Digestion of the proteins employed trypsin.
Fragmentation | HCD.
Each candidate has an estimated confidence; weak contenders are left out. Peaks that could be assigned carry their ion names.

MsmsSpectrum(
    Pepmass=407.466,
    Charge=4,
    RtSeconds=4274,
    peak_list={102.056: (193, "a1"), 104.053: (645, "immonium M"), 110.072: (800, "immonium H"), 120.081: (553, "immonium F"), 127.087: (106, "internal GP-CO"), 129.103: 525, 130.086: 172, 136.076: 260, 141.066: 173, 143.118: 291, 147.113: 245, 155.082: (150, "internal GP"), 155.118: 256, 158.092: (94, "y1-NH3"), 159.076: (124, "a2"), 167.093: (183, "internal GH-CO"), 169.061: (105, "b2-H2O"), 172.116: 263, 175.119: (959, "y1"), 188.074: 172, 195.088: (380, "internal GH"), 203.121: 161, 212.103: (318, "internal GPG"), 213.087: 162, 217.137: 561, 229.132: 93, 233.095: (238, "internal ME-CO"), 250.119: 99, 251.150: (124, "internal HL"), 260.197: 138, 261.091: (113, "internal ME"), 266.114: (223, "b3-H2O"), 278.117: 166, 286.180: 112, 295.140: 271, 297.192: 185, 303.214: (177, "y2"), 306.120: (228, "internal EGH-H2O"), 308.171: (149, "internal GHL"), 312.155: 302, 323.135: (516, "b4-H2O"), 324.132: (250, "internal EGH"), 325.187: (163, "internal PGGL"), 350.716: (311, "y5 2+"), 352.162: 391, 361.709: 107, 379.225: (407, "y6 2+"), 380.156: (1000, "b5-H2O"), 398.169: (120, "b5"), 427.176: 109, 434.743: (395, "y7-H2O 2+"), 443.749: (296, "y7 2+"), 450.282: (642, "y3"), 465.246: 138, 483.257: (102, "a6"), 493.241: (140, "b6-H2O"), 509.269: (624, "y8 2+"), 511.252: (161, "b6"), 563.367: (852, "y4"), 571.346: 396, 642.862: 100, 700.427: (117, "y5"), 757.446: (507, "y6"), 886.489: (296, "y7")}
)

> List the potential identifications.
EGPGGLVMEGHLFKR (0.99)

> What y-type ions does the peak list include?
y1, y2, y3, y4, y5, y6, y7 and y8.

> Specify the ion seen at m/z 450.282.
Peak m/z 450.282 -> y3: the last 3 residues (FKR), charge 1+.